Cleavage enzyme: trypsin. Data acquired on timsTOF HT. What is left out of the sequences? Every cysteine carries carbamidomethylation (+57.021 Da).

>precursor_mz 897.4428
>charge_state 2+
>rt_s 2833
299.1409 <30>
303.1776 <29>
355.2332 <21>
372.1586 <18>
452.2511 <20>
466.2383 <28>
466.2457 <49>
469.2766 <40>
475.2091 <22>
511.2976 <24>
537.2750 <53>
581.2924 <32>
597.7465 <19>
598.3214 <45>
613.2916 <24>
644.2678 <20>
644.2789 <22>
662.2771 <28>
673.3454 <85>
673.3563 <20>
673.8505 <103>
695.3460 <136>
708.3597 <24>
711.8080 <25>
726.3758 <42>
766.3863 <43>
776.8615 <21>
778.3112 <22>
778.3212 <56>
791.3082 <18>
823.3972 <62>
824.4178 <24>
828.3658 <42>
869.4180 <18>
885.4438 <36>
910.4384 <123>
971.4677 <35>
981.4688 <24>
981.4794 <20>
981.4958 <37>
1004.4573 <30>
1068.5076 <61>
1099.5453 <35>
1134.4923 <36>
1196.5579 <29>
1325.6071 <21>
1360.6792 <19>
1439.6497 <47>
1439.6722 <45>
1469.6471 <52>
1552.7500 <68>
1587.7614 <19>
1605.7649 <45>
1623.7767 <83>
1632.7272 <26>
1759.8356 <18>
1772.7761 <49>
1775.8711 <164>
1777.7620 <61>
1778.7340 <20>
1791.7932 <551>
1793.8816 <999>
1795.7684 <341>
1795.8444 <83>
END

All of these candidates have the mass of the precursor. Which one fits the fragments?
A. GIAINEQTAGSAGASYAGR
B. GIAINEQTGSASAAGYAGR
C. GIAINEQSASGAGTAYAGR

Best fit: C

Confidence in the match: 0.99
Peak identities:
303.1776 → y3
355.2332 → b4
452.2511 → b5-NH3
466.2383 → y4
469.2766 → b5
537.2750 → y5
581.2924 → b6-NH3
598.3214 → b6
695.3460 → y7
708.3597 → b7-H2O
711.8080 → y15-NH3^2
726.3758 → b7
766.3863 → y8
776.8615 → y16^2
823.3972 → y9
910.4384 → y10
971.4677 → b10
981.4794 → y11
1068.5076 → y12
1099.5453 → b12
1196.5579 → y13
1325.6071 → y14
1439.6497 → y15
1552.7500 → y16
1605.7649 → y17-H2O
1623.7767 → y17
1793.8816 → prec